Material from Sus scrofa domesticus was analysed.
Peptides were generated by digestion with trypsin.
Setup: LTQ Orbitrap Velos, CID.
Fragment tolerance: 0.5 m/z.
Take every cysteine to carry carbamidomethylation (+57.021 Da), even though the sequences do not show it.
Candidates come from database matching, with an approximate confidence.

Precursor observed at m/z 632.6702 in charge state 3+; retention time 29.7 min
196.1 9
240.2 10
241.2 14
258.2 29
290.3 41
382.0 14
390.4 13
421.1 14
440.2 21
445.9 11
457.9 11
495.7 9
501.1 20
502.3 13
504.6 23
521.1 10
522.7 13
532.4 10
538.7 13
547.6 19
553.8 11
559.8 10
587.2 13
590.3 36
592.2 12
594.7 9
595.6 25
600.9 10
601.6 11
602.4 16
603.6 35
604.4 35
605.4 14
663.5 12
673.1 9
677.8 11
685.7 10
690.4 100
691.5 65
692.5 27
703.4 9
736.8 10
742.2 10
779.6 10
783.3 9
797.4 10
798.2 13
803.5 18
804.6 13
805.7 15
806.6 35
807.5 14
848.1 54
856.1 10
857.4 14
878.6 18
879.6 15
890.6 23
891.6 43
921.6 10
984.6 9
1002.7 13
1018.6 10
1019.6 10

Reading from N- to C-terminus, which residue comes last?
It is lysine (K).

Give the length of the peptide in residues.
16 residues in total.

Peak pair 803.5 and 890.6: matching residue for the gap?
The step is 87.1; serine (S) has residue mass 87.0 and matches it.

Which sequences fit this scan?
  WVEKHVVQSISAQQEK (prob. 99%)

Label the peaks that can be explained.
a2 or y2-H2O = 258.2, b6^2 = 390.4, y8^2 = 445.9, y4 = 532.4, b9^2 = 547.6, b10^2 or y5 = 603.6, b5-NH3 = 663.5, y6 = 690.4, b6 = 779.6, y7 = 803.5, b7 = 878.6, y8 = 890.6, y9 = 1018.6